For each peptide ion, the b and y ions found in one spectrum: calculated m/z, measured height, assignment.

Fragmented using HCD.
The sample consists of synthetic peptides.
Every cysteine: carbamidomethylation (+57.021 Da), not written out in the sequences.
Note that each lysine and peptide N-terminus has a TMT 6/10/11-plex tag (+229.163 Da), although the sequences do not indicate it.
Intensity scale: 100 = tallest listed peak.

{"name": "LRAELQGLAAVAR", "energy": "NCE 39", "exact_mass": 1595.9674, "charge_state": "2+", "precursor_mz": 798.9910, "peaks": [[175.1190, 81, "y(1)"], [246.1561, 10, "y(2)"], [343.2543, 15, "b(1)"], [345.2245, 3, "y(3)"], [416.2616, 5, "y(4)"], [470.7925, 6, "b(6)^2+"], [487.2987, 5, "y(5)"], [555.8453, 44, "b(8)^2+"], [570.3925, 2, "b(3)"], [591.3638, 100, "b(9)^2+"], [600.3828, 3, "y(6)"], [626.8824, 64, "b(10)^2+"], [627.8675, 7, "y(12)^2+"], [657.4042, 11, "y(7)"], [676.4166, 16, "b(11)^2+"], [699.4351, 11, "b(4)"], [711.9351, 15, "b(12)^2+"], [785.4628, 7, "y(8)"], [812.5192, 3, "b(5)"], [898.5469, 18, "y(9)"], [940.5778, 3, "b(6)"], [997.5992, 9, "b(7)"], [1027.5895, 5, "y(10)"], [1098.6266, 17, "y(11)"], [1110.6832, 5, "b(8)"], [1181.7203, 5, "b(9)"], [1252.7574, 9, "b(10)"], [1351.8259, 7, "b(11)"], [1422.8630, 14, "b(12)"]]}

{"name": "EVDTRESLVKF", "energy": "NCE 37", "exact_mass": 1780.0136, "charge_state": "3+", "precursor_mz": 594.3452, "peaks": [[166.0863, 1, "y(1)"], [359.2128, 7, "b(1)"], [415.7321, 3, "b(5)^2+"], [458.2812, 5, "b(2)"], [523.3442, 13, "y(2)"], [573.3082, 71, "b(3)"], [604.8636, 100, "y(8)^2+"], [622.4125, 8, "y(3)"], [629.8456, 1, "b(9)^2+"], [662.3771, 1, "y(9)^2+"], [674.3558, 2, "b(4)"], [711.9113, 4, "y(10)^2+"], [735.4966, 3, "y(4)"], [822.5287, 6, "y(5)"], [951.5712, 6, "y(6)"]]}

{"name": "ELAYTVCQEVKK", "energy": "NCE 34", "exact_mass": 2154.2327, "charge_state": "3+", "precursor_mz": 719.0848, "peaks": [[359.2128, 89, "b(1)"], [367.2704, 22, "y(2)^2+"], [376.2757, 100, "y(1)"], [416.8047, 54, "y(3)^2+"], [472.2969, 59, "b(2)"], [481.3260, 15, "y(4)^2+"], [543.3340, 75, "b(3)"], [545.3552, 17, "y(5)^2+"], [625.3705, 42, "y(6)^2+"], [674.9048, 23, "y(7)^2+"], [706.3973, 50, "b(4)"], [725.4286, 40, "y(8)^2+"], [733.5336, 37, "y(2)"], [806.9603, 44, "y(9)^2+"], [807.4450, 67, "b(5)"], [832.6021, 16, "y(3)"], [842.4788, 36, "y(10)^2+"], [890.4894, 28, "b(11)^2+"], [899.0209, 48, "y(11)^2+"], [906.5134, 20, "b(6)"], [961.6447, 19, "y(4)"], [1249.7339, 14, "y(6)"]]}

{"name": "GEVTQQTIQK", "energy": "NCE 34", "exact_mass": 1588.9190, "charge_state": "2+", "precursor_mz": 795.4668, "peaks": [[287.1917, 20, "b(1)"], [376.2757, 100, "y(1)"], [416.2343, 98, "b(2)"], [504.3343, 89, "y(2)"], [515.3027, 61, "b(3)"], [616.3503, 33, "b(4)"], [617.4184, 30, "y(3)"], [718.4661, 37, "y(4)"], [744.4089, 33, "b(5)"], [846.5247, 22, "y(5)"], [872.4675, 29, "b(6)"], [973.5152, 25, "b(7)"], [974.5832, 17, "y(6)"], [1075.6309, 27, "y(7)"], [1086.5992, 20, "b(8)"], [1174.6993, 11, "y(8)"], [1214.6578, 16, "b(9)"], [1303.7419, 2, "y(9)"]]}